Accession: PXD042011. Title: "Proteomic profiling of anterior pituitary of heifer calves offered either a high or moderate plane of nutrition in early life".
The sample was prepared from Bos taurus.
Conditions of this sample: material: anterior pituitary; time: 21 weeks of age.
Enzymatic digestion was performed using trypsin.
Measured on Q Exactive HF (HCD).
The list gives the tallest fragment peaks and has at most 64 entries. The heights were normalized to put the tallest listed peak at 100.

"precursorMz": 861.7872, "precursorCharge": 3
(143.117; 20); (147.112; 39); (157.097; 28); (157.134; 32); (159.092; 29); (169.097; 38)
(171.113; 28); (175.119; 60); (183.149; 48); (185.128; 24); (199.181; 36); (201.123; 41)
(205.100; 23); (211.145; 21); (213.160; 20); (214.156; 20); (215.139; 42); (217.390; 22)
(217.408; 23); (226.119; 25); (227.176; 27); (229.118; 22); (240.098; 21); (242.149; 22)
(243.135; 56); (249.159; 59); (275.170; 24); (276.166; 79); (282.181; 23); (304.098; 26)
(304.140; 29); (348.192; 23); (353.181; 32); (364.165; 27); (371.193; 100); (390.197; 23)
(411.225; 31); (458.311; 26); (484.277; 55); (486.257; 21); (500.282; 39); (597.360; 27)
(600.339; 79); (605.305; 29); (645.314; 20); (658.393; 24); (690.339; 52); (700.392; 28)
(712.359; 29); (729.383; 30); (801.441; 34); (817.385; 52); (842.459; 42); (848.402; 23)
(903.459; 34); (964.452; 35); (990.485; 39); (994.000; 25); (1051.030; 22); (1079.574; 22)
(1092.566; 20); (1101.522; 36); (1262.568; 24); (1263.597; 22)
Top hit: LEQLILSDIGISSIHFPDAGIGC[Carbamidomethyl]K
How sure: strong
Mods: carbamidomethylation on C23 | Calculated monoisotopic mass: 2582.3414 Da | Precursor error: -0.6 ppm | Intensity explained: 29% | Bond coverage: 10 of 23 | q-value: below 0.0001 | Source protein: Tubulin-specific chaperone E (TBCE, Q32KS0) | Observed mass: 2582.340 Da | Order not fixed by the main ion series: L1-E2, L6-I14, P17-D18, A19-I21, G22-C23
Assigned peaks: [(147.112, "y1"), (215.139, "a2"), (242.149, "int. AGI"), (243.135, "b2"), (353.181, "b3-18"), (364.165, "y3"), (371.193, "b3"), (484.277, "b4"), (597.360, "b5"), (605.305, "y6"), (801.441, "b15-18^2"), (817.385, "y8"), (964.452, "y9"), (994.000, "y19^2"), (1101.522, "y10")]